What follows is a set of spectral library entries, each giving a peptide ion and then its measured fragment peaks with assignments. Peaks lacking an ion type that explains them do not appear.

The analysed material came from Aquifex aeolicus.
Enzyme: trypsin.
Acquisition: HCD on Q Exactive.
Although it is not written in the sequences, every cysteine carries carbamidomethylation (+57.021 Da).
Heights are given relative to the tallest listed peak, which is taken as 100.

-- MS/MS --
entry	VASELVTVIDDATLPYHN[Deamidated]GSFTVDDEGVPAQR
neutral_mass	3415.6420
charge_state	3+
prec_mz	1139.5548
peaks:
171.112,21.6 <b2>
175.118,11.8 <y1>
217.081,18.8 <int(SE)>
240.134,8.4 <b3-H2O>
258.144,13.4 <b3>
270.108,12.0 <int(ASE-H2O)>
288.119,17.8 <int(ASE)>
312.155,10.1 <int(SEL-H2O)>
330.165,36.0 <int(SEL)>
369.176,22.1 <b4-H2O>
383.191,8.5 <int(EGVP)>
387.187,28.1 <b4>
401.201,41.8 <int(ASEL)>
429.236,18.0 <int(SELV)>
471.267,80.4 <y4>
482.259,30.5 <b5-H2O>
500.270,77.5 <b5>
513.207,10.9 <int(PYHN[Deamidated])>
571.347,11.1 <a6>
581.327,17.3 <b6-H2O>
599.340,26.9 <b6>
627.357,22.7 <y6>
682.376,57.5 <b7-H2O>
700.387,14.6 <b7>
756.398,46.4 <y7>
781.444,27.1 <b8-H2O>
865.390,23.4 <y16++>
871.424,37.5 <y8>
986.445,25.7 <y9>
995.448,91.9 <y18++>
1051.986,18.5 <y19++>
1102.515,15.4 <y20++>
1186.560,15.0 <y11>
1195.546,23.2 <y22++>
1253.069,42.1 <y23++>
1301.097,12.5 <y24-NH3++>
1309.610,89.5 <y24++>
1359.141,34.0 <y25++>
1400.661,11.0 <y26-H2O++>
1409.659,100.0 <y26++>
1450.687,12.8 <y27-NH3++>
1459.194,46.0 <y27++>
1477.688,71.0 <y14>
1515.740,11.1 <y28++>
1592.716,54.6 <y15>
1989.904,70.8 <y18>
Probability: 99%

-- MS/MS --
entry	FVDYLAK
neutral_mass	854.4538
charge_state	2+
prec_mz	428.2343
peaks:
200.139,6.2 <y2-H2O>
201.123,21.0 <y2-NH3>
218.150,36.8 <y2>
219.149,100.0 <a2>
247.144,9.8 <b2>
331.234,28.9 <y3>
362.173,4.8 <b3>
378.165,11.9 <int(VDY)>
392.181,29.2 <int(DYL)>
463.215,11.1 <int(DYLA)>
494.297,24.3 <y4>
609.323,74.9 <y5>
708.390,34.5 <y6>
Probability: 98%

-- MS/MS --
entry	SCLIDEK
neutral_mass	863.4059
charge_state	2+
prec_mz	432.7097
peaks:
220.075,20.4 <a2>
248.070,67.1 <b2>
258.145,64.3 <y2-H2O>
276.155,76.5 <y2>
342.202,16.0 <int(LID)>
358.160,4.5 <int(IDE)>
361.151,11.7 <b3>
373.172,3.8 <y3-H2O>
389.196,8.0 <y6++>
391.182,58.7 <y3>
471.244,4.8 <int(LIDE)>
502.236,3.5 <int(CLID)>
504.266,50.4 <y4>
617.350,100.0 <y5>
777.380,13.0 <y6>
Probability: 98%

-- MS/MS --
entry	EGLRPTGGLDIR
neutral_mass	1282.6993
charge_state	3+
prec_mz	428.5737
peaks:
158.092,6.6 <y1-NH3>
169.060,6.9 <b2-H2O>
175.119,48.0 <y1>
187.071,6.0 <b2>
219.626,5.4 <b4-H2O++>
228.134,8.7 <int(GGL)>
288.203,100.0 <y2>
403.230,48.9 <y3>
438.245,71.0 <b4-H2O>
492.785,6.5 <y9++>
498.305,10.3 <y4-H2O>
573.335,17.5 <y5>
630.361,33.2 <y6>
636.347,5.4 <b6-H2O>
693.368,9.1 <b7-H2O>
731.406,12.2 <y7>
750.388,35.4 <b8-H2O>
Probability: 99%

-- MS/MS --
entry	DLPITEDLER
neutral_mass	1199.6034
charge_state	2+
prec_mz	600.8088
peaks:
175.119,18.8 <y1>
183.149,55.8 <int(LP-CO)>
187.144,5.9 <int(IT-CO)>
197.129,6.5 <int(IT-H2O)>
201.123,51.6 <a2>
211.144,29.4 <int(LP)>
215.139,44.6 <int(IT)>
229.118,10.1 <b2>
243.135,8.5 <int(LE)>
326.171,5.4 <b3>
417.246,8.6 <y3>
477.749,11.6 <y8-H2O++>
486.754,44.7 <y8++>
532.271,9.1 <y4>
661.310,14.5 <y5>
762.362,100.0 <y6>
875.445,28.2 <y7>
972.499,48.9 <y8>
Probability: 99%